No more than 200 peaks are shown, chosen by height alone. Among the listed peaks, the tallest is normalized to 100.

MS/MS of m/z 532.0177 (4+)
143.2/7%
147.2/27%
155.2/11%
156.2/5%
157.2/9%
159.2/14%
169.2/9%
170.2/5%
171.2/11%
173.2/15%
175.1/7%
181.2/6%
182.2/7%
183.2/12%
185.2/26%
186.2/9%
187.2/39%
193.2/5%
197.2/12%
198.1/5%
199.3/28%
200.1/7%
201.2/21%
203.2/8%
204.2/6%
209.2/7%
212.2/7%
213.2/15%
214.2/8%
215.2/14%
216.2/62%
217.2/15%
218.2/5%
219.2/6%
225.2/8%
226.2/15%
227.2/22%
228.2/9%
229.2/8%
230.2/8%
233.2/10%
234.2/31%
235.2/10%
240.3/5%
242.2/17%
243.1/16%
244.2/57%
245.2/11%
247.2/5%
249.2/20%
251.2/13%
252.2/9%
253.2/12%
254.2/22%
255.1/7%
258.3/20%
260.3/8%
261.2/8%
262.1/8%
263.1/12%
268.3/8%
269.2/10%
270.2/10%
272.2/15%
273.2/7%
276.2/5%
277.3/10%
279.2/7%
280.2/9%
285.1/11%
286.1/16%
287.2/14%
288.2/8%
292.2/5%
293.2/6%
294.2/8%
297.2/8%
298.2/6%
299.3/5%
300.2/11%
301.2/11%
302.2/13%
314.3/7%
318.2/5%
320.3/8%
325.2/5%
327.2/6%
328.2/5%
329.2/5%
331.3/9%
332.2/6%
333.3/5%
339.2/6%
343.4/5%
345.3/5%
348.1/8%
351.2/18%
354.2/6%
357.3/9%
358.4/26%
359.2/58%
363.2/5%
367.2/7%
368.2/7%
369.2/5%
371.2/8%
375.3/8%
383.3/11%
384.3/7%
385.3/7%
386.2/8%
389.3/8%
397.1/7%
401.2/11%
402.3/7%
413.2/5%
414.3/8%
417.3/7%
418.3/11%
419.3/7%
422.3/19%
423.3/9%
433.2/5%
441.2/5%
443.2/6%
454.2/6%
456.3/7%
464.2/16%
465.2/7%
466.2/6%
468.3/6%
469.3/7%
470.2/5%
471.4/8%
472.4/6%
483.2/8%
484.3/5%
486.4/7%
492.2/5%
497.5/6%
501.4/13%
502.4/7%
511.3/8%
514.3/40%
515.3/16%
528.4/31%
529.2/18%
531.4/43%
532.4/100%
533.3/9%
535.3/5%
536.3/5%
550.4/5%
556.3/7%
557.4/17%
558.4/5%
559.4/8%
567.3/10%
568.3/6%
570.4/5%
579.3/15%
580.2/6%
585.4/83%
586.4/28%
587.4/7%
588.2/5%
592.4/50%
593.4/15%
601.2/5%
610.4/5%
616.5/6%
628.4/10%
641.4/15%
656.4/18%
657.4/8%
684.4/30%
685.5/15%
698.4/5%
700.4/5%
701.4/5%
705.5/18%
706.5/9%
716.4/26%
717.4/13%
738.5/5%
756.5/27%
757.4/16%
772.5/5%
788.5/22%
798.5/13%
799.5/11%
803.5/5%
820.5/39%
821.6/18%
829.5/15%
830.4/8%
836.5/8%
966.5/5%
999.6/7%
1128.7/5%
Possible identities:
- ERVEAVNQAEGIIHDTESK - confident
Formula: C88H145N27O34; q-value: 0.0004; Taxon: Apis mellifera
Fragment ions:
147.2 y1
234.2 y2
363.2 y3
464.2 y4
579.3 y5
716.4 y6
829.5 y7
999.6 y9
1128.7 y10
286.1 b2
385.3 b3
514.3 b4
585.4 b5
684.4 b6
798.5 b7
592.4 b11++
705.5 b13++
216.2 y2-H2O
698.4 y6-H2O
269.2 b2-NH3
567.3 b5-H2O
357.3 a3
515.3 b4 M+1
580.2 y5 M+1
586.4 b5 M+1
685.5 b6 M+1
717.4 y6 M+1
830.4 y7 M+1

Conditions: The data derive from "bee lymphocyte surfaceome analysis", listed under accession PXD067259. The material is from Apis mellifera. Proteins were proteolysed with trypsin. MS2 spectra: HCD, acquired on Orbitrap Exploris 240. The fragment scans are low resolution (about ±0.5 m/z).